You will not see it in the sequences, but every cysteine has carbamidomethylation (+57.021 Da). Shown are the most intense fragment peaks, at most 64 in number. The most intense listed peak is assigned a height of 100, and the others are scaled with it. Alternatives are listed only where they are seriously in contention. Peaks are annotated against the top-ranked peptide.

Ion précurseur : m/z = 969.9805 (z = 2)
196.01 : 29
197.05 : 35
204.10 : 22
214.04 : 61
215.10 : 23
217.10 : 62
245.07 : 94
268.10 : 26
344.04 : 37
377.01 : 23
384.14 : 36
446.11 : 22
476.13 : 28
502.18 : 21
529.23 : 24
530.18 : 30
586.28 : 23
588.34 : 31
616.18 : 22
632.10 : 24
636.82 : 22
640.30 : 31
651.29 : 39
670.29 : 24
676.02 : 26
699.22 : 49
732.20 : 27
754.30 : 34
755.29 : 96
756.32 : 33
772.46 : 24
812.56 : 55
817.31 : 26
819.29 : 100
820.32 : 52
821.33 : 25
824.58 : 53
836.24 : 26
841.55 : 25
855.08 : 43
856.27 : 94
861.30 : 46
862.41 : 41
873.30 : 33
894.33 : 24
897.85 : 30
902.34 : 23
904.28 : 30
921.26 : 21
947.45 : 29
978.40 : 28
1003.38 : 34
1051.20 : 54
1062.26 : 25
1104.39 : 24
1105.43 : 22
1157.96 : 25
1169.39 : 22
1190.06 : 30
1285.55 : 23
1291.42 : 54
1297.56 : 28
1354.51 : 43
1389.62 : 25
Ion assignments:
214.04,a2
446.11,y4
754.30,b7-NH3
819.29,y7
820.32,y7 M+1
902.34,y8-H2O
1297.56,y11
1354.51,y12
Assignment: QIPFVGETFTPEM[+15.9949]EGLK
Estimated probability: 0.90
Lower-ranked matches: nothing close
Formula: C88H135N19O28S
Mass error: +1.0 ppm
Cleavages seen: 4 of 16
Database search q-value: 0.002
Protein: 1-deoxy-D-xylulose-5-phosphate synthase (dxs, Q10ZY2)

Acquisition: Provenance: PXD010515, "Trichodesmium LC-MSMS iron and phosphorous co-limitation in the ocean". Species sampled: Trichodesmium erythraeum IMS101. The digestion used trypsin. Instrument for these spectra: Orbitrap Fusion. MS2 resolution: low (0.5 m/z tolerance).